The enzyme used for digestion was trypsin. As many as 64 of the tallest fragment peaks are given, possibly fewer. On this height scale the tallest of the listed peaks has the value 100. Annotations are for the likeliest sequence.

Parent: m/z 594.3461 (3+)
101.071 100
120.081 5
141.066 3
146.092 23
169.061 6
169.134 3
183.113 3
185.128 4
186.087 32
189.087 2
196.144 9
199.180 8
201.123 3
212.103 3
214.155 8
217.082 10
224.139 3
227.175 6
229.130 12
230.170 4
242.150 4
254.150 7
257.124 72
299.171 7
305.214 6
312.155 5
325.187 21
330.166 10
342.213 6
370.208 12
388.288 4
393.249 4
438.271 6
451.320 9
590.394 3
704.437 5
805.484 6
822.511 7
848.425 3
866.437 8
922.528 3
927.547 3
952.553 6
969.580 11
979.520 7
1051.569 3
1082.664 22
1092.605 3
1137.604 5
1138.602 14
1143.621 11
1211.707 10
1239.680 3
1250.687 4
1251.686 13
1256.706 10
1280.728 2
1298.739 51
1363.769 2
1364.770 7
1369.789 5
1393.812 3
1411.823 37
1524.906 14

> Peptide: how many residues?
13 residues.

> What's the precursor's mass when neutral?
Neutral mass = 3 × (m/z − 1.00728) = 1780.016 Da.

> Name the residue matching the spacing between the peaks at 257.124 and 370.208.
Between the peaks lies a gap of 113.084, matching leucine or isoleucine (L/I), for which the residue mass is 113.084.

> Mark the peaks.
m/z 451.320: y1
m/z 822.511: y4
m/z 969.580: y5
m/z 1082.664: y6
m/z 1211.707: y7
m/z 1298.739: y8
m/z 1411.823: y9
m/z 1524.906: y10
m/z 257.124: b3
m/z 370.208: b4
m/z 590.394: y2-NH3
m/z 704.437: y3-NH3
m/z 805.484: y4-NH3
m/z 952.553: y5-NH3
m/z 1280.728: y8-H2O
m/z 1393.812: y9-H2O
m/z 101.071: a2
m/z 229.130: a3
m/z 342.213: a4
m/z 183.113: internal LS-H2O
m/z 186.087: internal GQ
m/z 189.087: internal SE-CO
m/z 199.180: internal LL-CO
m/z 201.123: internal LS
m/z 214.155: internal QL-CO
m/z 217.082: internal SE
m/z 227.175: internal LL
m/z 242.150: internal QL
m/z 299.171: internal GQL
m/z 312.155: internal LSE-H2O
m/z 330.166: internal LSE
m/z 120.081: Imm-F
m/z 305.214: intact tag

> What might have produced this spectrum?
AGQLLSELFTNRK[TMTpro] [very likely, 90%] / AGQLISELFTNRK[TMTpro] [long shot, 10%]
Leucine and isoleucine cannot be told apart here.